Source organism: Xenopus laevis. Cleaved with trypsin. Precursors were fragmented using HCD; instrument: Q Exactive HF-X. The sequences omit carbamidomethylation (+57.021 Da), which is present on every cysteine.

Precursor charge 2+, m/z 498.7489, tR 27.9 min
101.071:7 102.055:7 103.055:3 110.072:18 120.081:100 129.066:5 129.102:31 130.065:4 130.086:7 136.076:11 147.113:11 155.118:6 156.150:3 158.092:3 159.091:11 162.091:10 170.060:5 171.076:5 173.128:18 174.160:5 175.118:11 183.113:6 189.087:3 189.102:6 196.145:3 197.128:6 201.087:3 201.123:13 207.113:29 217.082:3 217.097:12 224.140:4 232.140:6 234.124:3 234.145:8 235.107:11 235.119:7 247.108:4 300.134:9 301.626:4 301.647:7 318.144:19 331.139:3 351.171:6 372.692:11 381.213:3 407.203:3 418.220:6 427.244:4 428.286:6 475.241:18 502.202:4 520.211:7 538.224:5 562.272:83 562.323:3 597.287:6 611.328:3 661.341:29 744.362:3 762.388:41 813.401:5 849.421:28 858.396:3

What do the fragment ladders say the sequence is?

For precursor m/z 498.7489 and charge 2+: neutral mass 995.483 Da.

y series from the C-terminal end, starting value H2O + H+ (19.018):
y1 175.118: +156.100 = R
y2 232.140: +57.022 = G
y3 418.220: +186.080 = W
y4 475.241: +57.021 = G
y5 562.272: +87.031 = S
y6 661.341: +99.069 = V
y7 762.388: +101.047 = T
y8 849.421: +87.033 = S
Remainder from the last y ion to MH+: 147.07 = F

We match the spectrum to FSTVSGWGR, calculated mass 995.482 Da.

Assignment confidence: very high
Marked peaks:
| m/z | ion |
|---|---|
| 175.118 | y1 |
| 232.140 | y2 |
| 418.220 | y3 |
| 475.241 | y4 |
| 562.272 | y5 |
| 661.341 | y6 |
| 762.388 | y7 |
| 849.421 | y8 |
| 235.107 | b2 |
| 158.092 | y1-NH3 |
| 372.692 | y7-H2O 2+ |
| 217.097 | b2-H2O |
| 318.144 | b3-H2O |
| 207.113 | a2 |
| 171.076 | int(ST-H2O) |
| 173.128 | int(TV-CO) |
| 183.113 | int(TV-H2O) |
| 189.087 | int(ST) |
| 201.123 | int(TV) |
| 331.139 | int(SGW) |
| 120.081 | imm. F |
| 159.091 | imm. W |